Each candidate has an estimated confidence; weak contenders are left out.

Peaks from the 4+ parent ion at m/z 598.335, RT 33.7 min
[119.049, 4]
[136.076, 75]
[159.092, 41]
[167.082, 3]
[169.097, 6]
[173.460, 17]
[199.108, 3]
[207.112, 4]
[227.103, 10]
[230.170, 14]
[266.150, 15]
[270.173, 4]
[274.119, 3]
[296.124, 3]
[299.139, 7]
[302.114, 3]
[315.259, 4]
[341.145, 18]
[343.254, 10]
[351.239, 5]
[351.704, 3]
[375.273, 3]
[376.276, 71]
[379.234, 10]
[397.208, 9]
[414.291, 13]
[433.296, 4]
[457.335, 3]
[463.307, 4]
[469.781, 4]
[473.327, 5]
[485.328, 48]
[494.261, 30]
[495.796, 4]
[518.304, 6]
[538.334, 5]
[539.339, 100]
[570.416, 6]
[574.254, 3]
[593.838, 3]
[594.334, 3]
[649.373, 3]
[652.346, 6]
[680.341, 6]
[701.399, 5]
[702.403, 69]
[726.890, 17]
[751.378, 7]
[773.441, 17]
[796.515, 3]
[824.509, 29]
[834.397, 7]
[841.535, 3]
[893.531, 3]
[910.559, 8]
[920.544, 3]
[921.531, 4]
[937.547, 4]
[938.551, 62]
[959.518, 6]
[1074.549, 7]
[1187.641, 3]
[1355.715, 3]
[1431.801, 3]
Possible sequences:
1) [TMT6plex]-LAALPENPPAIDWAYYK[TMT6plex], very high, 99%
Modifications: a TMT 6/10/11-plex tag on the N-terminus and a TMT 6/10/11-plex tag on K17
Chemical formula: C109[13C]8H174N22[15N]2O29
Calculated mass: 2389.3088 Da
Matched intensity: 85%
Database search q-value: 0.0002
Measured neutral mass: 2389.311 Da
Order taken from the database: L4-E6, P9-I11
Marked peaks: y_2 (539.339) | Y immonium (136.076) | y_1 (376.276) | y_3 (702.403) | b_7 (938.551) | b_3 (485.328) | W immonium (159.092) | int. PPAID (494.261) | b_6 (824.509) | int. PEN (341.145) | y_4 (773.441) | y_10^2 (726.890) | int. PPA (266.150) | whole tag (230.170) | b_2 (414.291) | int. PE (227.103) | int. PPAI (379.234) | b_1 (343.254) | int. PAID (397.208) | a_7 (910.559) | y_6 (1074.549) | y_5 (959.518) | int. PA (169.097) | int. PPAIDW (680.341) | b_7-NH3 (921.531) | y_2^2 (270.173) | a_1 (315.259) | a_6 (796.515) | b_12 (1431.801) | int. PE-CO (199.108) | int. DW (302.114) | b_7-H2O (920.544) | prec-H2O^4 (593.838) | y_9 (1355.715) | a_3 (457.335) | y_3^2 (351.704) | int. DW-CO (274.119)

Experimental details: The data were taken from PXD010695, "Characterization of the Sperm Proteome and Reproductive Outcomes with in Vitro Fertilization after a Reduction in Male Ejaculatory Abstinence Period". Sample origin: Homo sapiens. Recorded for this sample: material: sperm from semen; clinical group: normal. Proteolysis was carried out with trypsin. Instrument used: Orbitrap Fusion. Fragmentation used: HCD.